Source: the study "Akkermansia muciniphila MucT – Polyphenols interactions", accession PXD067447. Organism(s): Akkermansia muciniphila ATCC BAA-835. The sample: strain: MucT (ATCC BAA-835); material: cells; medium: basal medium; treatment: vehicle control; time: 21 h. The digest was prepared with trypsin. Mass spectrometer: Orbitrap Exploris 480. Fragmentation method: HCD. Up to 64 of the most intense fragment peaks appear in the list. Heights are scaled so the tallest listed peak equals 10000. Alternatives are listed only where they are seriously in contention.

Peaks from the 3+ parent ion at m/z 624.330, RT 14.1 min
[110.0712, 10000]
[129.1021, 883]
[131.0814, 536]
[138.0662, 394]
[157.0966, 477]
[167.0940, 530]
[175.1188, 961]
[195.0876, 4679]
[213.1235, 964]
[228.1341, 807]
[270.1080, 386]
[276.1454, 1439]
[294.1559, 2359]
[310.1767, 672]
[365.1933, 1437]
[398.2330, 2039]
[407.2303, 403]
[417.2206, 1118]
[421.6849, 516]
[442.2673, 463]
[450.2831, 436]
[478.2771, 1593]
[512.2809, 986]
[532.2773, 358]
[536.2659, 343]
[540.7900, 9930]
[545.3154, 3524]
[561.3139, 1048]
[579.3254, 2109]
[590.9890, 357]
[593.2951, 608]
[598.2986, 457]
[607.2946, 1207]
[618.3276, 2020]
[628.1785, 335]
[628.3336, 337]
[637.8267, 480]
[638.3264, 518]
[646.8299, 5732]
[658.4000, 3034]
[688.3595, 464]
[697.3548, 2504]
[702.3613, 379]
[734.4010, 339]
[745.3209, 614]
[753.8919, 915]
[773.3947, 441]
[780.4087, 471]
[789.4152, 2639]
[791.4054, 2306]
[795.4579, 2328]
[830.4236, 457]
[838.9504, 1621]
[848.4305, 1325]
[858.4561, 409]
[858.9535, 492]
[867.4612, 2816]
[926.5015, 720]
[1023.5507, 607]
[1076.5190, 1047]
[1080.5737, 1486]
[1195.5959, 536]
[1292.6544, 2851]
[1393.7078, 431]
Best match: HGVALTPDGPMHIKNQR
Confidence in the match: 99%
Not ruled out: none in contention
Calculated mass: 1869.9632 Da
Species: Akkermansia muciniphila
Precursor neutral mass: 1869.968 Da
Peak annotations: immonium H (110.0712), internal GV-CO (129.1021), internal GV (157.0966), a2 (167.0940), y1 (175.1188), b2 (195.0876), internal GVA (228.1341), internal PDG (270.1080), b3-H2O (276.1454), b3 (294.1559), b4 (365.1933), y6^2+ (398.2330), y3 (417.2206), a5 (450.2831), b5 (478.2771), y8^2+ (512.2809), y9-NH3^2+ (532.2773), y9^2+ (540.7900), y4 (545.3154), b6-H2O (561.3139), b6 (579.3254), y10^2+ (598.2986), b12^2+ (607.2946), p-H2O^3+ (618.3276), y11-H2O^2+ (637.8267), y11-H2O^2+ isotope (638.3264), y11^2+ (646.8299), y5 (658.4000), y12^2+ (697.3548), y13^2+ (753.8919), b8-H2O (773.3947), y14-H2O^2+ (780.4087), y14^2+ (789.4152), b8 (791.4054), y6 (795.4579), b9-H2O (830.4236), y15^2+ (838.9504), b9 (848.4305), y16-H2O^2+ (858.4561), y16-NH3^2+ (858.9535), y16^2+ (867.4612), y7 (926.5015), y8 (1023.5507), b11 (1076.5190), y9 (1080.5737), y10 (1195.5959), y11 (1292.6544), y12 (1393.7078)